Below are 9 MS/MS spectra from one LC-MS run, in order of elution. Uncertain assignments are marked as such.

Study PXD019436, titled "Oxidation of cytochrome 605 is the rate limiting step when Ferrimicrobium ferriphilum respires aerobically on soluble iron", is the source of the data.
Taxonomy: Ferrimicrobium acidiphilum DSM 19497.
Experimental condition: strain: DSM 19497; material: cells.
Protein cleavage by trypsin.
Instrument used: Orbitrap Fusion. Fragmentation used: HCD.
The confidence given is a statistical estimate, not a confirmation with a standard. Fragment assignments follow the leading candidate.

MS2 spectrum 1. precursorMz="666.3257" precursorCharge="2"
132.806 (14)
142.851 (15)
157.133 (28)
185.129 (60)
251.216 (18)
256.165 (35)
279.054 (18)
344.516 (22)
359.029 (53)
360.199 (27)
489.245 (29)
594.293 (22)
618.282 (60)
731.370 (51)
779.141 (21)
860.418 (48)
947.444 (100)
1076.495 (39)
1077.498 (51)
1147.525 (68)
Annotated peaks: 360.199 (y3), 489.245 (y4), 618.282 (y5), 731.370 (y6), 860.418 (y7), 947.444 (y8), 1076.495 (y9), 1147.525 (y10), 185.129 (b2), 256.165 (b3), 157.133 (a2), 1077.498 (y9 M+1)
Possible sequences:
1. LAAESELEEGRQ, probability 0.99

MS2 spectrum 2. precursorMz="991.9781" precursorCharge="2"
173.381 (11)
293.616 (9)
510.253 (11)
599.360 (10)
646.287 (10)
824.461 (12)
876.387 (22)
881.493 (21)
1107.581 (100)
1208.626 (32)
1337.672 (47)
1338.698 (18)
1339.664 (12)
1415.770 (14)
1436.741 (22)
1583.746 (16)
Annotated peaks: 599.360 (y5), 824.461 (y7), 881.493 (y8), 1107.581 (y10), 1208.626 (y11), 1337.672 (y12), 1436.741 (y13), 646.287 (b7), 876.387 (b9)
Possible sequences:
1. DGGAVM[Oxidation]VETPEGPQPVEVR, probability 0.90

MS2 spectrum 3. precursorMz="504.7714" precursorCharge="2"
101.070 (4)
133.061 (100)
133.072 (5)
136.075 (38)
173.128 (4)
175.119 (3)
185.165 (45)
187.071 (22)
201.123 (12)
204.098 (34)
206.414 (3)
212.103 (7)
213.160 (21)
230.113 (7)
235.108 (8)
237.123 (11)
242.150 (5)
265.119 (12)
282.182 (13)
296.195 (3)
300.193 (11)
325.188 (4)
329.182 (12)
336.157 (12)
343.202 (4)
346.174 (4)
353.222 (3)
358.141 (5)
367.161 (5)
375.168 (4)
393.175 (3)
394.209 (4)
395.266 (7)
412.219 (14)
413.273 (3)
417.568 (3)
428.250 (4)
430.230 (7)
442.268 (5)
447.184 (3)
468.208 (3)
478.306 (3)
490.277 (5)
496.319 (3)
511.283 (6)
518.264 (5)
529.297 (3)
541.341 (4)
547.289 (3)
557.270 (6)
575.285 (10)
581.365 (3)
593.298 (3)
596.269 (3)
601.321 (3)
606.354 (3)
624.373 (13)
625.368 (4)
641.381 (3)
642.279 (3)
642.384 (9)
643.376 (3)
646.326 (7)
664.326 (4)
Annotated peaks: 133.061 (y1), 204.098 (y2), 367.161 (y3), 468.208 (y4), 596.269 (y5), 213.160 (b2), 300.193 (b3), 413.273 (b4), 541.341 (b5), 642.384 (b6), 187.071 (y2-NH3), 282.182 (b3-H2O), 395.266 (b4-H2O), 624.373 (b6-H2O), 185.165 (a2), 173.128 (internal-IS-CO), 201.123 (internal-IS), 212.103 (internal-QT-H2O), 230.113 (internal-QT), 235.108 (internal-YA), 237.123 (internal-TY-CO), 242.150 (internal-LQ), 265.119 (internal-TY), 329.182 (internal-SLQ), 336.157 (internal-TYA), 375.168 (internal-QTY-H2O), 393.175 (internal-QTY), 430.230 (internal-SLQT), 442.268 (internal-ISLQ), 101.070 (imm(Q)), 136.075 (imm(Y))
Possible sequences:
1. VISLQTYAN, probability 0.99

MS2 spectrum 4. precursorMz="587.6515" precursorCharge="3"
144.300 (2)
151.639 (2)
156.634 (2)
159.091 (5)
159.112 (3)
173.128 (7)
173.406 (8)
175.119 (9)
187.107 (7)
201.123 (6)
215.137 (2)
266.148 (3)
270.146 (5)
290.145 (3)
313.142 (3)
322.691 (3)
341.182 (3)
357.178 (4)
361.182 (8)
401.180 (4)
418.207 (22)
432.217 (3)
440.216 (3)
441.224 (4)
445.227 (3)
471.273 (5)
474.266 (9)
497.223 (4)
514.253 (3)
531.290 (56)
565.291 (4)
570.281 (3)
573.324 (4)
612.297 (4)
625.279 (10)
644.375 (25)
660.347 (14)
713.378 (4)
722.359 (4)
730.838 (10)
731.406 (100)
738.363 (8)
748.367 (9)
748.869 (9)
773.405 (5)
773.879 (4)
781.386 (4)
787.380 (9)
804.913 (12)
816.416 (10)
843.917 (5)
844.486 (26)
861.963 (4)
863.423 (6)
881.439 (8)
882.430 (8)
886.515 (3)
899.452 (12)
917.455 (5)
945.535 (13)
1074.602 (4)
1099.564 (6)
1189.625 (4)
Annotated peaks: 175.119 (y1), 290.145 (y2), 418.207 (y3), 531.290 (y4), 266.148 (y4++), 644.375 (y5), 322.691 (y5++), 731.406 (y6), 844.486 (y7), 945.535 (y8), 187.107 (b2), 573.324 (b6), 816.416 (b8), 917.455 (b9), 401.180 (y3-NH3), 514.253 (y4-NH3), 270.146 (b3-H2O), 341.182 (b4-H2O), 899.452 (b9-H2O), 1099.564 (b11-H2O), 159.112 (a2), 173.128 (internal-IS-CO), 201.123 (internal-IS), 215.137 (internal-TL), 357.178 (internal-LNE)
Possible sequences:
1. VSTATLNETISIIQN[Deamidated]R, probability 0.95

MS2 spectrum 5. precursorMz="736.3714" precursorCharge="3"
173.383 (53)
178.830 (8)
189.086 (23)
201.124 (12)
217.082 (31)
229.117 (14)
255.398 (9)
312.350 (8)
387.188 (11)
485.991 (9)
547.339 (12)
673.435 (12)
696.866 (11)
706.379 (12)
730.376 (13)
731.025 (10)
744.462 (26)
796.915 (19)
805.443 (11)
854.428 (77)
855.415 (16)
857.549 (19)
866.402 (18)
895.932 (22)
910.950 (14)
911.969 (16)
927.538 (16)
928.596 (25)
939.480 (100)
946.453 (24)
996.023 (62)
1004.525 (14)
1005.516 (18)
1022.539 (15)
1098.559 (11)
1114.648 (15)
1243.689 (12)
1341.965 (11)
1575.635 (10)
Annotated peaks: 547.339 (y4), 1022.539 (y8), 696.866 (y11++), 796.915 (y13++), 854.428 (y14++), 910.950 (y15++), 939.480 (y16++), 996.023 (y17++), 217.082 (b2), 387.188 (b4), 1005.516 (y8-NH3), 189.086 (a2), 730.376 (prec-H2O+++), 201.124 (internal-ID-CO), 229.117 (internal-ID)
Possible sequences:
1. SELGIDEAEQLFQAQ[Deamidated]PFKR, probability 0.50
2. SELGIDEAEQLFQ[Deamidated]AQPFKR, probability 0.35

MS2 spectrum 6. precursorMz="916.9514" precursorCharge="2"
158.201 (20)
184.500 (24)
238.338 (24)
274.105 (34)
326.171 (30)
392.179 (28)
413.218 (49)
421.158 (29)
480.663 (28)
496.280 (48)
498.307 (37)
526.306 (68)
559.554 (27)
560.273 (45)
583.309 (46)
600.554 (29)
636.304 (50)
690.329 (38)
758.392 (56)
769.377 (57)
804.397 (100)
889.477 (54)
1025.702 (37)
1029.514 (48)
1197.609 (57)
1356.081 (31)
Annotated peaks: 421.158 (y4), 690.329 (y7), 1029.514 (y10), 1197.609 (y12), 392.179 (b3), 636.304 (b5), 804.397 (b7), 274.105 (internal-SGE), 326.171 (internal-DIP), 413.218 (internal-PFPA), 496.280 (internal-PEVGI), 526.306 (internal-PFPAI), 583.309 (internal-PEVGIS)
Possible sequences:
1. YDIPFPAIPEVGISGEE, probability 0.80
2. YDIPFPAPIEVGISGEE, probability 0.05

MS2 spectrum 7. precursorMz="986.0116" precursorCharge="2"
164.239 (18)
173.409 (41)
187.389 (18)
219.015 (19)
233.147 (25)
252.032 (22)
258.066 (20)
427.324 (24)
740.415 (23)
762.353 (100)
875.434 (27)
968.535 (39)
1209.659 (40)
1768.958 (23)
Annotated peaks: 233.147 (y2), 762.353 (y7), 875.434 (y8), 740.415 (b7), 968.535 (b9), 1209.659 (b11)
Possible sequences:
1. IVDAIDLLDQLPTDSETL, probability 0.90

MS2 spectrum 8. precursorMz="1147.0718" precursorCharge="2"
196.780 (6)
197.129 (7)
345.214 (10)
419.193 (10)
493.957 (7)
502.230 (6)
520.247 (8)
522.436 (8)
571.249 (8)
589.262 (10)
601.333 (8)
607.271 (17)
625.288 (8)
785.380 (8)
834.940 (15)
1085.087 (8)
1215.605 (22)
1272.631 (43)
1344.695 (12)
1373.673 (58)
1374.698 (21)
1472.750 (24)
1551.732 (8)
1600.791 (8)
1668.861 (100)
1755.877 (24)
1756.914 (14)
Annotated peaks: 345.214 (y3), 1215.605 (y11), 1272.631 (y12), 1373.673 (y13), 1472.750 (y14), 1668.861 (y16), 834.940 (y16++), 1755.877 (y17), 625.288 (b6), 419.193 (b4-H2O), 520.247 (b5-H2O), 607.271 (b6-H2O), 197.129 (internal-PV)
Possible sequences:
1. TYTATSPVVTGPYTFGSFAPTK, probability 0.90

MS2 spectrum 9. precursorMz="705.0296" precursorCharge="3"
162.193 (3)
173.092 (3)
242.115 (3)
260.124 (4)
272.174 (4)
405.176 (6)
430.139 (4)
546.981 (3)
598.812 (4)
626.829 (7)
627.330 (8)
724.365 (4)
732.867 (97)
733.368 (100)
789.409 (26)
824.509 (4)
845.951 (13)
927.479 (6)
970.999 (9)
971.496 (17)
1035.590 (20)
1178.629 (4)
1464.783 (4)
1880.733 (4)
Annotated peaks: 272.174 (y2), 1035.590 (y9), 626.829 (y11++), 732.867 (y13++), 789.409 (y14++), 845.951 (y15++), 927.479 (y16++), 970.999 (y17++), 173.092 (b2), 260.124 (b3), 242.115 (b3-H2O), 405.176 (b4-H2O), 430.139 (internal-PDGC[Carbamidomethyl]), 627.330 (y11++ M+1), 733.368 (y13++ M+1), 971.496 (y17++ M+1)
Possible sequences:
1. TASYLLPDGC[Carbamidomethyl]PNPN[Deamidated]KVIPR, probability 0.90